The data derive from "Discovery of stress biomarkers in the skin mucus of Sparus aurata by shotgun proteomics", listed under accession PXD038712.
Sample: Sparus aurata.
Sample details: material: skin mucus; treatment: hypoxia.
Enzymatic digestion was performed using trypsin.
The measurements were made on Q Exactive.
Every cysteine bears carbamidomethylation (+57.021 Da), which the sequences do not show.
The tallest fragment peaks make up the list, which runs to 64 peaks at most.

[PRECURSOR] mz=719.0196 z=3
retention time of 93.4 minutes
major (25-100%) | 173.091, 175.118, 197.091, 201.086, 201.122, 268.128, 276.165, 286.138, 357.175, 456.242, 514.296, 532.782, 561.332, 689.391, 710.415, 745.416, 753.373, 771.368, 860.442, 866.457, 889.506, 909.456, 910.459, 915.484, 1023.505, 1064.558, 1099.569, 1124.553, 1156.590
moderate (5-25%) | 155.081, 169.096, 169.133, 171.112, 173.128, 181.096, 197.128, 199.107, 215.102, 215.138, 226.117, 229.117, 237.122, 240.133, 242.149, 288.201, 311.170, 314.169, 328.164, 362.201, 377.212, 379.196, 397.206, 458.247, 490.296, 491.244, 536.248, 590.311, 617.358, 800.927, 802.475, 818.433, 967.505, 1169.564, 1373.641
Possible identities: {"[Acetyl]-ATAAVSAPAGCGPSPGSGTELVR": "secure"}
Modifications: acetylation on the N-terminus | Precursor mass error: -0.3 ppm | Share of listed intensity explained: 32% | Cleavages seen: 12 of 22 | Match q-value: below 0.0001 | Protein: Mitogen-activated protein kinase (MAPK1, A0A671U9D9) | Residues: 2-24 | Taxon: Sparus aurata | Precursor neutral mass: 2154.037 Da
Assignments: 175.118: y1, 617.358: y5, 818.433: y8, 915.484: y9, 458.247: y9++, 1099.569: y11, 1156.590: y12, 1373.641: y14, 771.368: y16++, 215.102: b2, 286.138: b3, 357.175: b4, 456.242: b5, 197.091: b2-H2O, 268.128: b3-H2O, 226.117: internal-PAG, 240.133: internal-APA, 242.149: internal-AAV